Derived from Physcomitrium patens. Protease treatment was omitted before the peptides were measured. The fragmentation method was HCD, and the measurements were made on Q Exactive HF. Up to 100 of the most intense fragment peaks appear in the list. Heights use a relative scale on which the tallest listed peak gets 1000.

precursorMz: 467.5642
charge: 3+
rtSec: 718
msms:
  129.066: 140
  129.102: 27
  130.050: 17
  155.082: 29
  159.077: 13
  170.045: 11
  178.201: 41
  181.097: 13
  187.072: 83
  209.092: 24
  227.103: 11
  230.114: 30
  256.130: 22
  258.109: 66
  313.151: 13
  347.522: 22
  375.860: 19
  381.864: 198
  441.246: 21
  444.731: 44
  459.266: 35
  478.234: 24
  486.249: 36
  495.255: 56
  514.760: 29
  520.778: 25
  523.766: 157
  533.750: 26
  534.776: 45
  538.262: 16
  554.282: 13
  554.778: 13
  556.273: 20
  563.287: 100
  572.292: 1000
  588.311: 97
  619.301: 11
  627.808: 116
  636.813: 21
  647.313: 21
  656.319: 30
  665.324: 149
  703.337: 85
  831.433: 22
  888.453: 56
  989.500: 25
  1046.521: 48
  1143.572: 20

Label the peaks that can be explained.
129.066 [b_2]; 155.082 [int(PG)]; 159.077 [int(GT)]; 187.072 [int(GE)]; 209.092 [int(EP-H2O)]; 227.103 [int(EP)]; 230.114 [a_3]; 256.130 [int(PGT)]; 258.109 [b_3]; 313.151 [int(PGTG)]; 381.864 [y_11 3+]; 441.246 [int(PGTGK)]; 444.731 [y_8 2+]; 459.266 [y_4]; 486.249 [y_9-H2O 2+]; 495.255 [y_9 2+]; 514.760 [y_10-H2O 2+]; 523.766 [y_10 2+]; 556.273 [int(PGTGKD)]; 563.287 [y_11-H2O 2+]; 572.292 [y_11 2+]; 588.311 [y_5]; 627.808 [y_12-H2O 2+]; 636.813 [y_12 2+]; 656.319 [y_13-H2O 2+]; 665.324 [y_13 2+]; 703.337 [y_6]; 831.433 [y_7]; 888.453 [y_8]; 989.500 [y_9]; 1046.521 [y_10]; 1143.572 [y_11]

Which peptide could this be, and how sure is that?
AGEPGTGKDERNLG
Chance of being right: 0.99